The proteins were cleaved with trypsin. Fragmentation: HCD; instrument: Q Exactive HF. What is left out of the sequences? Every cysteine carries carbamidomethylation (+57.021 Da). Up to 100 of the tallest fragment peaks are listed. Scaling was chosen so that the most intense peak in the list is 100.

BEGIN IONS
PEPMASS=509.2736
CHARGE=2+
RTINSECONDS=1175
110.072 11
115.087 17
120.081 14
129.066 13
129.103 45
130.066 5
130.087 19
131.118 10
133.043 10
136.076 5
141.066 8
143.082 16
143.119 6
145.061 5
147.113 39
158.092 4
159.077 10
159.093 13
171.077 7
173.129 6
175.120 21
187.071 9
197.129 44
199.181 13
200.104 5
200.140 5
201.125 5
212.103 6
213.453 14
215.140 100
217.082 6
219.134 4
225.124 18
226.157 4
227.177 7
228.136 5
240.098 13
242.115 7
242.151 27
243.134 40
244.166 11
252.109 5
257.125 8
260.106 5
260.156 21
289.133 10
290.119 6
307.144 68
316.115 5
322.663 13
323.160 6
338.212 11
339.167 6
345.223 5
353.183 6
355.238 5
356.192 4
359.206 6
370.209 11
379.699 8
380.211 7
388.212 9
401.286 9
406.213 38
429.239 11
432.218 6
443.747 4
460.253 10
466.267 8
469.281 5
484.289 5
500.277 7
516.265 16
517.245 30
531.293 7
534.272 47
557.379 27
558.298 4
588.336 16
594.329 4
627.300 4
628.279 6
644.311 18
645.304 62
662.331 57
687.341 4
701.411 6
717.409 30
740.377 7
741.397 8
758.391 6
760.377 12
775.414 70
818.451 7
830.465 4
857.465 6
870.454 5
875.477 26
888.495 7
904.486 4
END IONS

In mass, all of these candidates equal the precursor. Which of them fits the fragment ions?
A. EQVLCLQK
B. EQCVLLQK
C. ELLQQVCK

Candidate C. Count of matched b and y ions: 2 for A, 2 for B and 9 for C.

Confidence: 0.99
Ion assignments:
| m/z | ion |
|---|---|
| 129.103 | y1-H2O |
| 130.087 | y1-NH3 |
| 133.043 | imm(C(cam)) |
| 147.113 | y1 |
| 199.181 | LL-CO internal |
| 200.140 | QV-CO internal |
| 215.140 | a2 |
| 225.124 | b2-H2O |
| 227.177 | LL internal |
| 228.136 | QV internal |
| 242.151 | LQ internal |
| 243.134 | b2 |
| 257.125 | QQ internal |
| 260.106 | VC internal |
| 289.133 | y2-H2O |
| 290.119 | y2-NH3 |
| 307.144 | y2 |
| 338.212 | b3-H2O |
| 355.238 | LLQ internal |
| 356.192 | QQV internal |
| 370.209 | LQQ internal |
| 379.699 | y6-NH3²⁺ |
| 388.212 | y6²⁺ |
| 406.213 | y3 |
| 466.267 | b4-H2O |
| 469.281 | LQQV internal |
| 517.245 | y4-NH3 |
| 534.272 | y4 |
| 594.329 | b5-H2O |
| 645.304 | y5-NH3 |
| 662.331 | y5 |
| 758.391 | y6-NH3 |
| 775.414 | y6 |
| 888.495 | y7 |